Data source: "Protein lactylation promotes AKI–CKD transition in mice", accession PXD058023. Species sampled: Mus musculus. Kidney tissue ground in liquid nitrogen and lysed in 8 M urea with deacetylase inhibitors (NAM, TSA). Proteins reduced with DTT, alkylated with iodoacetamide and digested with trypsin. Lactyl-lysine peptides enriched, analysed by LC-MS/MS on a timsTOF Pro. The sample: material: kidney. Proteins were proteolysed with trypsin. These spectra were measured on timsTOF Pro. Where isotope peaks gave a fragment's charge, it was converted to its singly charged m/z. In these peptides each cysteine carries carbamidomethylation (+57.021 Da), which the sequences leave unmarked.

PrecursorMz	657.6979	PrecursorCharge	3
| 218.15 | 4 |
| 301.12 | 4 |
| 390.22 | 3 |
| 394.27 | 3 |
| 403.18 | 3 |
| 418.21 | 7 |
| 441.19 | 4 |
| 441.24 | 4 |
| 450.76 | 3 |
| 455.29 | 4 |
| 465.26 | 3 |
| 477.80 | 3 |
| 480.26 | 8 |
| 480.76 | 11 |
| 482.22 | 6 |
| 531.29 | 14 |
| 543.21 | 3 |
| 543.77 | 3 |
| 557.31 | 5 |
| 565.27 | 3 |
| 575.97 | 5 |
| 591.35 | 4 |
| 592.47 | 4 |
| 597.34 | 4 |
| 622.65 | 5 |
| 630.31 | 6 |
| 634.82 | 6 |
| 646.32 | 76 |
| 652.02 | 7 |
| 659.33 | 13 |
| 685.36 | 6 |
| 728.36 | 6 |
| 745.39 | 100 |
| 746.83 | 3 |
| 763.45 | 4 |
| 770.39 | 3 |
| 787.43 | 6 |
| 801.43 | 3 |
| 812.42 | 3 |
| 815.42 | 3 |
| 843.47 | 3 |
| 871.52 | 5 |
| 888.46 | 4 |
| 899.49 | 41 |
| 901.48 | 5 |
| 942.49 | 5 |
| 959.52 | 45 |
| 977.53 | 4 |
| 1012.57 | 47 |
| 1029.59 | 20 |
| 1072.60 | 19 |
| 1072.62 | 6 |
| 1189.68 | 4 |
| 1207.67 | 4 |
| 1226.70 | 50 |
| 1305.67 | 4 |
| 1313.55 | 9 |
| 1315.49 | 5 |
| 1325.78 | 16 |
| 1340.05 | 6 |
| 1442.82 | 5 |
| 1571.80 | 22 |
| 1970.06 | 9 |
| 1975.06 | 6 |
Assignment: KQLADETLLK(hib)VDLENR
Probability correct: 0.90
Mods: hydroxyisobutyrylation on K10
Calculated mass: 1970.0684 Da
Bonds covered: 8 of 15
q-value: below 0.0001
Protein match: Lamin-B1 (Lmnb1, P14733)
Residues: 183-198
Species: Mus musculus
Order not fixed by the main ion series: K1-L3, A4-E6, T7-L8, E14-R16
Explained peaks: y3 at 418.21; b8-H2O++ at 441.24; y7++ at 480.26; y4 at 531.29; y5 at 646.32; precursor-NH3+++ at 652.02; b6 at 685.36; y6-NH3 at 728.36; y6 at 745.39; y13++ at 801.43; b8 at 899.49; y7-NH3 at 942.49; y7 at 959.52; b9 at 1012.57; y8 at 1072.60; b10 at 1226.70; b11 at 1325.78